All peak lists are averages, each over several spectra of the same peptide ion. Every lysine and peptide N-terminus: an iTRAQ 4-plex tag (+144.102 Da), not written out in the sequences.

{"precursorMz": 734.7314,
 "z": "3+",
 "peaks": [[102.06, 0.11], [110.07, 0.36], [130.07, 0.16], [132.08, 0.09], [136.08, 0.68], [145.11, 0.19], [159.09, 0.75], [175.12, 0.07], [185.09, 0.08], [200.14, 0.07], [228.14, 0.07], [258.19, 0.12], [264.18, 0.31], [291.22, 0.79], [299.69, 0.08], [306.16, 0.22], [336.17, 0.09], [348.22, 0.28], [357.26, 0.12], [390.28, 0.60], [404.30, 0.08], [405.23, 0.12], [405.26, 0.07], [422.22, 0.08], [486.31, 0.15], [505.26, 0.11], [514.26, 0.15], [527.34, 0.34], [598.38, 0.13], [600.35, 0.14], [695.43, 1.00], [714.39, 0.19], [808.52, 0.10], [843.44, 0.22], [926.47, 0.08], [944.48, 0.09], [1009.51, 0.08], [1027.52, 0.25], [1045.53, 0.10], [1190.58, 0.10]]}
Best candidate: LVENNETTYWIPAHVK (firm, 99%)
Molecular formula: C96[13C]6H156N24[15N]2O28
Theoretical neutral mass: 2201.1724 Da
Bond coverage: 14 of 15
Ions assigned:
imm. E 102.06
imm. H 110.07
imm. Y 136.08
intact tag 145.11
imm. W 159.09
b1 258.19
y3^2 264.18
y1 291.22
y4^2 299.69
int(PAH) 306.16
y5^2 348.22
b2 357.26
y2 390.28
int(PAHV) 405.23
b3 486.31
y3 527.34
y4 598.38
b4 600.35
y5 695.43
b5 714.39
y6 808.52
b6 843.44
b7-H2O 926.47
b7 944.48
b8-H2O 1027.52
b8 1045.53
b9-H2O 1190.58

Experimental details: The sample was obtained from Plasmodium falciparum. Peptides were fragmented with HCD.